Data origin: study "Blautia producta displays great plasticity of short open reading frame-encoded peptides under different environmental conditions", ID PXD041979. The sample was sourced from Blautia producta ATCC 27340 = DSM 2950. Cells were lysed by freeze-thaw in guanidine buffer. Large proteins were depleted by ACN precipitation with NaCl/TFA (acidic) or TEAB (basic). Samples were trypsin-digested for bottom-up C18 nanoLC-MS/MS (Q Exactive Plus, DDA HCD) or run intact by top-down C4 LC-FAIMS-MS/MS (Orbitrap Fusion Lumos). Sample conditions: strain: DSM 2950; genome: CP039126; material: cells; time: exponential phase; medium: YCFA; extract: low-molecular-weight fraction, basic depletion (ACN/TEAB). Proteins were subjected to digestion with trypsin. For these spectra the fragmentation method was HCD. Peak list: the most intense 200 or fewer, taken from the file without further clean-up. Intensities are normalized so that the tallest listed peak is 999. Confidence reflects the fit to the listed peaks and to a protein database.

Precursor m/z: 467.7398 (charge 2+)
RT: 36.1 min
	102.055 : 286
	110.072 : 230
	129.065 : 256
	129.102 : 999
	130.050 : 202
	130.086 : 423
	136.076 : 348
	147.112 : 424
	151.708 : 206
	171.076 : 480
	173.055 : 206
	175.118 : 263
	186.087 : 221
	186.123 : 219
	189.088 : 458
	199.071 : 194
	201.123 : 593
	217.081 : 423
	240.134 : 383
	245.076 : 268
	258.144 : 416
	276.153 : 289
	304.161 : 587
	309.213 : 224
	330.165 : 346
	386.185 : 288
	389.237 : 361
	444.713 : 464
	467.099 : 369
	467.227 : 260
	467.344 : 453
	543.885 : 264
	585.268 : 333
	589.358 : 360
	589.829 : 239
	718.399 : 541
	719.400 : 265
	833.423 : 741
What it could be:
* TDESIIEK - 0.99
Chemical formula: C39H67N9O17
Theoretical neutral mass: 933.4655 Da
Explained intensity: 47%
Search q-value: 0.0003
Explained peaks: y1 at 147.112; y2 at 276.153; y3 at 389.237; y5 at 589.358; y6 at 718.399; y7 at 833.423; b2 at 217.081; y1-18 at 129.102; y1-17 at 130.086; y2-18 at 258.144; b2-18 at 199.071; a2 at 189.088; int(ESI) at 330.165; Imm-E at 102.055; y6 isotope at 719.400